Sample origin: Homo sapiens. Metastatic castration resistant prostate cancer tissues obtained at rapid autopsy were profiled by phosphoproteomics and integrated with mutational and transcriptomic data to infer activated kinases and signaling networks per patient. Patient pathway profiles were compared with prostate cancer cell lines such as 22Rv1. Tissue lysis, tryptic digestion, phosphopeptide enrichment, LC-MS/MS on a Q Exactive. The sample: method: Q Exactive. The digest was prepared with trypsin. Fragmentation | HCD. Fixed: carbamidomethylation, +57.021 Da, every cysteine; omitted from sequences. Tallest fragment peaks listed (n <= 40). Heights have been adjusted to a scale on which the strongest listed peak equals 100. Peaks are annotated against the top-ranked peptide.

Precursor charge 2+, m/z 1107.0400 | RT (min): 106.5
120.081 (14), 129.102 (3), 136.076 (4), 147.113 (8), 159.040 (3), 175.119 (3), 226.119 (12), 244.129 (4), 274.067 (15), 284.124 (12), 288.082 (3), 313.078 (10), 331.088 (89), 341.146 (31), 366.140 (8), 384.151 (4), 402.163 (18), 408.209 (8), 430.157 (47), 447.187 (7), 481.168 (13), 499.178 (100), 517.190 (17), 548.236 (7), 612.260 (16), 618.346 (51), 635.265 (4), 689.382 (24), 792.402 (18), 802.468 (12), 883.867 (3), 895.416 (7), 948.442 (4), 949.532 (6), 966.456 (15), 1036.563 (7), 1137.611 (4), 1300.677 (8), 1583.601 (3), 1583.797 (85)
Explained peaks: 120.081 (Imm-F) | 129.102 (y1-H2O) | 136.076 (Imm-Y) | 147.113 (y1) | 159.040 (b1) | 226.119 (GVS-H2O internal) | 244.129 (GVS internal) | 274.067 (b2) | 284.124 (PGE internal) | 313.078 (b3-H2O) | 331.088 (b3) | 402.163 (a4) | 408.209 (y4) | 430.157 (b4) | 447.187 (PGEY internal) | 499.178 (b5-H2O) | 517.190 (b5) | 548.236 (PGEYT internal) | 612.260 (b6-H2O) | 618.346 (y6) | 635.265 (PGEYTS internal) | 689.382 (y7) | 792.402 (y15++) | 802.468 (y8) | 949.532 (y9) | 1036.563 (y10) | 1137.611 (y11) | 1300.677 (y12) | 1583.797 (y15)
Ranking:
* [Carbamyl]-DDGVSIPGEYTSFLAPISSSK: 99%
Modifications: carbamylation on the N-terminus; Formula: C97H149N23O36; Calculated mass: 2212.0536 Da; Precursor mass error: +5.4 ppm; Bond coverage: 15 of 20; From protein: Protein arginine N-methyltransferase 5 (PRMT5, O14744); Organism: Homo sapiens; Residues the ladder does not order: P7-E9, P16-I17